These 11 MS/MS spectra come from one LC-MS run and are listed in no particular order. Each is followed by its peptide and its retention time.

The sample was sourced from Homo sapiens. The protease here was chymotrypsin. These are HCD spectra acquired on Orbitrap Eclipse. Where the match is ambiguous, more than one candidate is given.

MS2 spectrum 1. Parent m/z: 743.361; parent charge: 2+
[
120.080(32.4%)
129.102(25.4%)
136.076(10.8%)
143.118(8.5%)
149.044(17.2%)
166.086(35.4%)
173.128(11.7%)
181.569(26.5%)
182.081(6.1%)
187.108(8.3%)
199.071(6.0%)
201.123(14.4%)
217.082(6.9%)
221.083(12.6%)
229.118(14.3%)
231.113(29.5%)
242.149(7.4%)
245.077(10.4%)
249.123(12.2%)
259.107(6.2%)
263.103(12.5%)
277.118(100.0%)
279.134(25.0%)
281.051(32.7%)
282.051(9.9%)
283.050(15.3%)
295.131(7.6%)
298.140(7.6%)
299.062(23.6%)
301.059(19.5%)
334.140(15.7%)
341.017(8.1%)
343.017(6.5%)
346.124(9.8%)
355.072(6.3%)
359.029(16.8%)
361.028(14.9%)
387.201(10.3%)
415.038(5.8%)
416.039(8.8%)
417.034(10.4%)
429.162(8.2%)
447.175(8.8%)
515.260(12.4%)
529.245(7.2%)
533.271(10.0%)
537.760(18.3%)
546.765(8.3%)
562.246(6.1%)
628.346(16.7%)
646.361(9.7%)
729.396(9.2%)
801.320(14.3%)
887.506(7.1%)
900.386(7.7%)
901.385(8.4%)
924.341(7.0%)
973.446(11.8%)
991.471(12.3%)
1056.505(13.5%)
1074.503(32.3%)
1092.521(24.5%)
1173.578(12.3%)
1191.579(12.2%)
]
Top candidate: EFKQITEDTVEF
Est. probability: 99%
Other possibilities: n/a
Assignments: imm(F) 120.080 | y1 166.086 | internal TV-28 173.128 | internal DT-18 199.071 | internal TV 201.123 | internal DT 217.082 | internal VE 229.118 | internal QI 242.149 | internal ED 245.077 | a2 249.123 | b2-18 259.107 | b2 277.118 | y2 295.131 | internal TED 346.124 | b3-18 387.201 | internal TEDT 447.175 | b4-18 515.260 | b4 533.271 | b9-18^2 537.760 | b9^2 546.765 | b5-18 628.346 | b5 646.361 | b6-18 729.396 | b8 991.471 | b9-18 1074.503 | b9 1092.521 | b10-18 1173.578 | b10 1191.579
Eluted at 69.1 min

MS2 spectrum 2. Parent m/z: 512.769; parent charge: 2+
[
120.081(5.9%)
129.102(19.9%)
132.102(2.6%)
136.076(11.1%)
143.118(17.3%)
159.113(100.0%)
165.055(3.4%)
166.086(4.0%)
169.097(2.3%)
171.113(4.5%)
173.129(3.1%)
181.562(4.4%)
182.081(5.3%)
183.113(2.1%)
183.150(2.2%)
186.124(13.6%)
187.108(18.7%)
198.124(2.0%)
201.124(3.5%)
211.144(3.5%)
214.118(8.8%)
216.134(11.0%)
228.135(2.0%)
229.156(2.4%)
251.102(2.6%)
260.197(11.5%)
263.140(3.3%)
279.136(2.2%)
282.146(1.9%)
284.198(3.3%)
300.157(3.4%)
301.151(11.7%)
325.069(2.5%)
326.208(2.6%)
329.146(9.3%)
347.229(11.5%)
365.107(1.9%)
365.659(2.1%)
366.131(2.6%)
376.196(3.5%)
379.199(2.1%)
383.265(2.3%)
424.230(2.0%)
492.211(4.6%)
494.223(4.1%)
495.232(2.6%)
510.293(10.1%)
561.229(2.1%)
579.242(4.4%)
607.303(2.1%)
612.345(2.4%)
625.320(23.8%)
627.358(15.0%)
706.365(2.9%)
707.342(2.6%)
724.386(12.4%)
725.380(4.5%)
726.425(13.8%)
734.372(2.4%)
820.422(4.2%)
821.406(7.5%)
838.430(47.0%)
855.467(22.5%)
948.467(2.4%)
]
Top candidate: SVNVDYSKL
Est. probability: 99%
Other possibilities: n/a
Assignments: y1 132.102 | imm(Y) 136.076 | a2 159.113 | b2-18 169.097 | internal VN-28 186.124 | b2 187.108 | internal SK-18 198.124 | internal VN 214.118 | internal SK 216.134 | internal YS 251.102 | y2 260.197 | b3 301.151 | internal NVD 329.146 | y3 347.229 | internal DYS 366.131 | internal YSK 379.199 | internal NVDY 492.211 | internal DYSK 494.223 | y4 510.293 | y5 625.320 | y6 724.386 | y7-18 820.422 | y7-17 821.406 | y7 838.430
Eluted at 44.3 min

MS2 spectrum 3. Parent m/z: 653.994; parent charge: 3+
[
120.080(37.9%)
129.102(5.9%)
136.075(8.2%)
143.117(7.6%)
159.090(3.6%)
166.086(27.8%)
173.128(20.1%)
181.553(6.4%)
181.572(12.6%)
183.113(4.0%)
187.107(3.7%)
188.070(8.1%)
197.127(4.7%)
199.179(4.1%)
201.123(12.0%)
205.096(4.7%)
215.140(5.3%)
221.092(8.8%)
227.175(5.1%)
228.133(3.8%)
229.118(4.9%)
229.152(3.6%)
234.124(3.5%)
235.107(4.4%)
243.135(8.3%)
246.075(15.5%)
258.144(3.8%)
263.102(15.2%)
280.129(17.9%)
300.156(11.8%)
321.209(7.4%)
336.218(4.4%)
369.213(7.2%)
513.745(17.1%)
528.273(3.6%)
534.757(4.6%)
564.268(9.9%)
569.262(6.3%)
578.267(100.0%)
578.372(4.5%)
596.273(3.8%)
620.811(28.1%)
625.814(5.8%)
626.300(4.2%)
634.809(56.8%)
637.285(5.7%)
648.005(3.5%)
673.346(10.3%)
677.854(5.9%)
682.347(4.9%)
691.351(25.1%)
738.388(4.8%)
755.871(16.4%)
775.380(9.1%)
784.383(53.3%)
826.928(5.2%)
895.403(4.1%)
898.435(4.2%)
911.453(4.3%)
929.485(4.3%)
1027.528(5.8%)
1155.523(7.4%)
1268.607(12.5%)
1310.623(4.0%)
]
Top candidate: SLGTKADTHDEILEGLNF
Est. probability: 99%
Other possibilities: n/a
Assignments: imm(F) 120.080 | y1 166.086 | a2 173.128 | b2-18 183.113 | internal IL-28 199.179 | b2 201.123 | internal EI-28 215.140 | internal IL 227.175 | internal LN 228.133 | internal EI 243.135 | b3 258.144 | y2-17 263.102 | y2 280.129 | internal LEG 300.156 | b10^2 513.745 | b11-18^2 569.262 | b11^2 578.267 | b12-17^2 626.300 | b12^2 634.809 | b7 673.346 | b13-18^2 682.347 | b13^2 691.351 | b14^2 755.871 | b15-18^2 775.380 | b15^2 784.383 | b9 911.453 | b11 1155.523 | b12 1268.607
Eluted at 84.1 min

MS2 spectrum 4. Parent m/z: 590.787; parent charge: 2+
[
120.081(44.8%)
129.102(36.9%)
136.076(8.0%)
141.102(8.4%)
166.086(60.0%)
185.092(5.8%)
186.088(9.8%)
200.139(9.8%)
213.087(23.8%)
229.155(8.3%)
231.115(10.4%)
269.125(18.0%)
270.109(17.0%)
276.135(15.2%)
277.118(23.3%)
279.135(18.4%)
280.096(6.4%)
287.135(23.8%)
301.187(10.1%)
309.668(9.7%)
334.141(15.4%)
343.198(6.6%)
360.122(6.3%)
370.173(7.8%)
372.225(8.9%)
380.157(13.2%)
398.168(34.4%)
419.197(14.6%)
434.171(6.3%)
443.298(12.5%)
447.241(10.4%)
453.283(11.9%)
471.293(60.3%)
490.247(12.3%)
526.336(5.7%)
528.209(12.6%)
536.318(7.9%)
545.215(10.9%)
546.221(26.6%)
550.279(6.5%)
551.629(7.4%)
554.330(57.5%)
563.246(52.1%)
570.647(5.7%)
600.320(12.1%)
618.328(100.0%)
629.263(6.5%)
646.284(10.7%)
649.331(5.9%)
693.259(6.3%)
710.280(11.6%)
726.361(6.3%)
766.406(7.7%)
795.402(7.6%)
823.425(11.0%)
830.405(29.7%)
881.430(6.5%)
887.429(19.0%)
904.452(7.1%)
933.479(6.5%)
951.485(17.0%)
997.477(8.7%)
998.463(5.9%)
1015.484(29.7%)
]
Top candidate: KATAVM(+15.99)PDGQF
Est. probability: 99%
Other possibilities: n/a
Assignments: imm(F) 120.081 | y1 166.086 | internal PD-28 185.092 | internal GQ 186.088 | b2 200.139 | internal PD 213.087 | internal PDG 270.109 | y2-18 276.135 | y2-17 277.118 | b3 301.187 | b6^2 309.668 | y3-17 334.141 | internal ATAV 343.198 | internal M(+15.99)PD 360.122 | b4 372.225 | internal PDGQ 398.168 | internal TAVM(+15.99) 419.197 | a5 443.298 | b5-18 453.283 | b5 471.293 | y5-17 546.221 | b6-64 554.330 | y5 563.246 | b6-18 600.320 | b6 618.328 | y6-64 646.284 | y6-17 693.259 | y6 710.280 | b8-64 766.406 | b9-64 823.425 | b8 830.405 | b9 887.429 | b10-64 951.485 | b10-18 997.477 | b10-17 998.463 | b10 1015.484
Eluted at 29.2 min

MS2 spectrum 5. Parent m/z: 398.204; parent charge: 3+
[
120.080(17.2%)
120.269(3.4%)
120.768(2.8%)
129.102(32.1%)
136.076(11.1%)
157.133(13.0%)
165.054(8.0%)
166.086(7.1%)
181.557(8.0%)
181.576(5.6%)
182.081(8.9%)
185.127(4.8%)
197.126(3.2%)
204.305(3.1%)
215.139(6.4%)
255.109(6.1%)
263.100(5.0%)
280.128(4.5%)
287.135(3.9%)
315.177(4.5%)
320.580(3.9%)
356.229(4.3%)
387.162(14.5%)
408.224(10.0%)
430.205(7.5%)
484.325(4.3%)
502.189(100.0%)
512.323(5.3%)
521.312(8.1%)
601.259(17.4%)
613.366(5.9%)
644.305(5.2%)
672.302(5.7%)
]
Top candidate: DRDDVALKNF
Est. probability: 99%
Other possibilities: n/a
Assignments: imm(F) 120.080 | internal AL-28 157.133 | y1 166.086 | internal AL 185.127 | b2-17 255.109 | y2-17 263.100 | y2 280.128 | internal LKN 356.229 | b3 387.162 | y3 408.224 | b4 502.189 | y4 521.312 | b5 601.259 | a6 644.305 | b6 672.302
Eluted at 39.4 min

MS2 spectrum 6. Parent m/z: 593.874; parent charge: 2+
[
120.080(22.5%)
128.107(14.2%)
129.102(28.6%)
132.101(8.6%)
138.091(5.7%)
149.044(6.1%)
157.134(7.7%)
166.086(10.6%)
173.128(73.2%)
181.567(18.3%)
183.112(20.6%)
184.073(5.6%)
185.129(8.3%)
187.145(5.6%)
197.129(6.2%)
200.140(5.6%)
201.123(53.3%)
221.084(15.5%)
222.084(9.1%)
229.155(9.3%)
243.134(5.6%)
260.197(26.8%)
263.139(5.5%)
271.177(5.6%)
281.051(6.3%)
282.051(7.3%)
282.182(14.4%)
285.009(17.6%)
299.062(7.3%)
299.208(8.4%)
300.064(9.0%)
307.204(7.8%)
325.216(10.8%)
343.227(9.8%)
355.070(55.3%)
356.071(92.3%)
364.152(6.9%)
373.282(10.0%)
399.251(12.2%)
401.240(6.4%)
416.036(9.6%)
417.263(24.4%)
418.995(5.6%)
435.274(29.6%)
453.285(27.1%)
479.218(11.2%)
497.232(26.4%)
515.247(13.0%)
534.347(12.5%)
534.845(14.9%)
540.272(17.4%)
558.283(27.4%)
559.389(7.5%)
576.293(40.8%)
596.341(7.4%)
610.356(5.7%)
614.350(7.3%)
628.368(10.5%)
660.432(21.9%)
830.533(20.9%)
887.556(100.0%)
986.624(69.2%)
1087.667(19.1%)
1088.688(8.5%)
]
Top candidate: VTVGGITSVIKL
Est. probability: 99%
Other possibilities: n/a
Assignments: y1 132.101 | a2 173.128 | b2-18 183.112 | b2 201.123 | y2 260.197 | b3-18 282.182 | y3 373.282 | internal ITSV 401.240 | y9-18^2 435.274 | y5 559.389 | b7-18 610.356 | b7 628.368 | y6 660.432 | y8 830.533 | y9 887.556 | y10 986.624 | y11 1087.667
Eluted at 91.5 min

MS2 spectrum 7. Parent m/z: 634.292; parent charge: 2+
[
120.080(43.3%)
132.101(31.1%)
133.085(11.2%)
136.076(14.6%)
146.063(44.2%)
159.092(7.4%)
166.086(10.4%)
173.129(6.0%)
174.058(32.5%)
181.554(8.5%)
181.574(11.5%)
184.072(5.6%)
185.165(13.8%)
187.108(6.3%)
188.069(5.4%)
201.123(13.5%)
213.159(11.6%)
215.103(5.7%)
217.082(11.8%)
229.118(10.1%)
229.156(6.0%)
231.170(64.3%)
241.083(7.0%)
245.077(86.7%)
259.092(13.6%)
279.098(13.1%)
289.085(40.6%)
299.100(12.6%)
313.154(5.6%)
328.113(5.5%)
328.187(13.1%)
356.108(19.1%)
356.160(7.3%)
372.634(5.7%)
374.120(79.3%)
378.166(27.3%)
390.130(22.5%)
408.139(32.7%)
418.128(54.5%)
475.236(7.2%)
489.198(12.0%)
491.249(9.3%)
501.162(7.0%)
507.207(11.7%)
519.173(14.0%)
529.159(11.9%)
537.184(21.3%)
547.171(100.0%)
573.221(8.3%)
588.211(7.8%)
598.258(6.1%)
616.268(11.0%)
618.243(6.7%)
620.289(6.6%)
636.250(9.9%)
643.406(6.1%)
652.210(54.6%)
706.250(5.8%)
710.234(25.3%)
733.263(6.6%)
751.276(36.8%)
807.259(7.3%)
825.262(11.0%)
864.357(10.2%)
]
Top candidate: (+42.01)-MDEEYDVIVL
Est. probability: 99%
Other possibilities: n/a
Assignments: y1 132.101 | imm(Y) 136.076 | a1 146.063 | b1 174.058 | y2-18 213.159 | y2 231.170 | b2 289.085 | internal DVI 328.187 | internal DEE-18 356.108 | internal DEE 374.120 | internal YDV 378.166 | a3 390.130 | internal EYD 408.139 | b3 418.128 | internal YDVI 491.249 | internal EYDV 507.207 | a4 519.173 | b4-18 529.159 | internal DEEY 537.184 | b4 547.171 | b5 710.234 | b6 825.262
Eluted at 100.6 min

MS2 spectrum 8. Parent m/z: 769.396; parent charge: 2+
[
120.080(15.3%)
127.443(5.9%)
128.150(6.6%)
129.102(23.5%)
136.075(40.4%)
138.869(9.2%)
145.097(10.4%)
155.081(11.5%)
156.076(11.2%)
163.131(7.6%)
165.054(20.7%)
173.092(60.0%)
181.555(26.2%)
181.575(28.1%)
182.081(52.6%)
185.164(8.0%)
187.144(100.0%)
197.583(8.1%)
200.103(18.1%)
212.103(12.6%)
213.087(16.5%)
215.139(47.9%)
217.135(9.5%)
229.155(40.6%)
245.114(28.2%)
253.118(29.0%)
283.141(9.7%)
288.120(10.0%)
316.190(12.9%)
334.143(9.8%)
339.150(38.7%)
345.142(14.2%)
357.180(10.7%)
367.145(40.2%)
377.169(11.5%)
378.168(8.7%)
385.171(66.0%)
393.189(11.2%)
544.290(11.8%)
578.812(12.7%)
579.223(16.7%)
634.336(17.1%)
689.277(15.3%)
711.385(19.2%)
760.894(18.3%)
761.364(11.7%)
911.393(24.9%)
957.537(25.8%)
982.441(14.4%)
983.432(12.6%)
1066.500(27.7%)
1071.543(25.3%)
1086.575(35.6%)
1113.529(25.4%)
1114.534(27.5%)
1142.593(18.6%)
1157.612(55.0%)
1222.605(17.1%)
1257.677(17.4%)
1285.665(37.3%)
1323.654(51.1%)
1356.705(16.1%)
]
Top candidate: TLTGVSRLEEAQAY
Est. probability: 99%
Other possibilities: n/a
Assignments: imm(Y) 136.075 | y1 182.081 | a2 187.144 | internal AQ 200.103 | b2 215.139 | y2 253.118 | b3 316.190 | b12-18^2 634.336 | b9 957.537 | b10 1086.575 | b11 1157.612 | y11 1222.605 | a12 1257.677 | b12 1285.665 | y12 1323.654 | b13 1356.705
Eluted at 54.6 min

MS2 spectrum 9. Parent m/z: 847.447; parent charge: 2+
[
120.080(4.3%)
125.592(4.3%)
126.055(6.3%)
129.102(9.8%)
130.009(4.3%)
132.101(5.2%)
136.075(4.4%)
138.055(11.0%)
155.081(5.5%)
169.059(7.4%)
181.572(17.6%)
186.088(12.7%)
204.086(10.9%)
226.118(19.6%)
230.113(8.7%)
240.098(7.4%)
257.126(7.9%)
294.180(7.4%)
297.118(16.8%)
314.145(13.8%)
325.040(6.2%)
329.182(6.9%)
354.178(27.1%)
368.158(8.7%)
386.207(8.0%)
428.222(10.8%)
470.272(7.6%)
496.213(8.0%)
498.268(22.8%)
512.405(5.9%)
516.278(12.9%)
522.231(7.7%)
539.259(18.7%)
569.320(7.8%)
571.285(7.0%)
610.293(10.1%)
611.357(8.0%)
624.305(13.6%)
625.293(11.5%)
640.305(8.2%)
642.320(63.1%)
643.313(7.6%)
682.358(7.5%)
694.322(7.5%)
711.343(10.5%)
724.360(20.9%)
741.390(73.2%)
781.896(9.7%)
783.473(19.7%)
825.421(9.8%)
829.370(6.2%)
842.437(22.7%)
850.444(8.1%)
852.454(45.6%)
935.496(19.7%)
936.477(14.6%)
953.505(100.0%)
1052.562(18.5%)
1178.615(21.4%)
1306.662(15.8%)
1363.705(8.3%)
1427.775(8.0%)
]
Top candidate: KEQGQAPITPQQGQAL
Est. probability: 99%
Other possibilities: n/a
Assignments: y1 132.101 | internal QG 186.088 | internal PQ 226.118 | internal QQ 257.126 | internal QGQ 314.145 | internal PQQ 354.178 | b3 386.207 | y5 516.278 | internal PQQGQ 539.259 | b5 571.285 | internal PQQGQA 610.293 | b6-18 624.305 | b6-17 625.293 | b6 642.320 | b13^2 682.358 | y7-17 724.360 | y7 741.390 | b15^2 781.896 | y8-17 825.421 | y8 842.437 | b8 852.454 | b9-18 935.496 | b9-17 936.477 | b9 953.505 | y10 1052.562 | b11 1178.615 | b12 1306.662 | b13 1363.705
Eluted at 34.5 min

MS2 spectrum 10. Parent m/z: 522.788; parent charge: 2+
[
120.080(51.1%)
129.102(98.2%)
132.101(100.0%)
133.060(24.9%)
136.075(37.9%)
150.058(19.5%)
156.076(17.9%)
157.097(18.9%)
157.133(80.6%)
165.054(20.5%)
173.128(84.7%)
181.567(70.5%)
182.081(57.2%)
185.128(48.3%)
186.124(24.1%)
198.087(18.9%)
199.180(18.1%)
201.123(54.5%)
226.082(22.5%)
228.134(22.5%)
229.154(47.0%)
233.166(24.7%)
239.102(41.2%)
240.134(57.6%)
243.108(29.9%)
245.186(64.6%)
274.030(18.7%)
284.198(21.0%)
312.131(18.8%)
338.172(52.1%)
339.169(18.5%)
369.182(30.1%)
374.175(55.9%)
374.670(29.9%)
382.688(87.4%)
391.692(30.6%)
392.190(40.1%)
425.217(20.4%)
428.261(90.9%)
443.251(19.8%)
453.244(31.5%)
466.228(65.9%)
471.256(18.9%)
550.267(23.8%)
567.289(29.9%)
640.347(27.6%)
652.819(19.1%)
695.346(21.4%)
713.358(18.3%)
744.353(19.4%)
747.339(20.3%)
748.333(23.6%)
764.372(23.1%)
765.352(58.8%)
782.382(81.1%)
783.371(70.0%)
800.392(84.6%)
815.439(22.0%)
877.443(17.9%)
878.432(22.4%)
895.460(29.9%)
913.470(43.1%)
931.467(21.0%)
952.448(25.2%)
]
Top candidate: EKNVNQSLL
Est. probability: 98%
Other possibilities: n/a
Assignments: y1 132.101 | b2-18 240.134 | y2 245.186 | b7-18^2 391.692 | b7-17^2 392.190 | y4-17 443.251 | b4-18 453.244 | b4 471.256 | b5-18 567.289 | b6-18 695.346 | b6 713.358 | b7-18 782.382 | b7-17 783.371 | b7 800.392 | b8-18 895.460 | b8 913.470
Eluted at 35.0 min

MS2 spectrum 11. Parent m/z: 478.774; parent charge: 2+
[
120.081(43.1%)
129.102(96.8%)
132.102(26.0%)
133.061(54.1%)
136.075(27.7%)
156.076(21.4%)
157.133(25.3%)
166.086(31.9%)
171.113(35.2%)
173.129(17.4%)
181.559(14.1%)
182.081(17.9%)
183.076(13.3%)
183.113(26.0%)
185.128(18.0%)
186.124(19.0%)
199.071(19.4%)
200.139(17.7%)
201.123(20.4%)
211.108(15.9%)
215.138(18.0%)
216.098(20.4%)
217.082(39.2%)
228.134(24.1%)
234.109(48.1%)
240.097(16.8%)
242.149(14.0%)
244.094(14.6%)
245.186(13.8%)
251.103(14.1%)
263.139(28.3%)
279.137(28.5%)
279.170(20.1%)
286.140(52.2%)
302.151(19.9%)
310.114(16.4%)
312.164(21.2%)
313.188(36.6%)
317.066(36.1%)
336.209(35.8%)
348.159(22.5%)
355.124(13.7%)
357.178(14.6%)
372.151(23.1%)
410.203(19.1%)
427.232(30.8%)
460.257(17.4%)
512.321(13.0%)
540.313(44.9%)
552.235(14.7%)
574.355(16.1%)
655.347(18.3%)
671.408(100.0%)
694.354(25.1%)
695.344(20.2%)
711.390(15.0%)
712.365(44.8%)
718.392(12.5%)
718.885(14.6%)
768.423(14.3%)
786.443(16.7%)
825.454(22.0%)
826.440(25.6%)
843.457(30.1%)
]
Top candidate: LGDPSKNLL
Est. probability: 99%
Other possibilities: n/a
Assignments: y1 132.102 | b2 171.113 | y2 245.186 | y5-17^2 279.170 | b3 286.140 | internal PSK 313.188 | y6^2 336.209 | internal PSKN 427.232 | internal PSKNL 540.313 | y5 574.355 | y6 671.408 | b7-18 694.354 | b7 712.365 | y7-18 768.423 | y7 786.443 | b8 825.454 | y8 843.457
Eluted at 46.5 min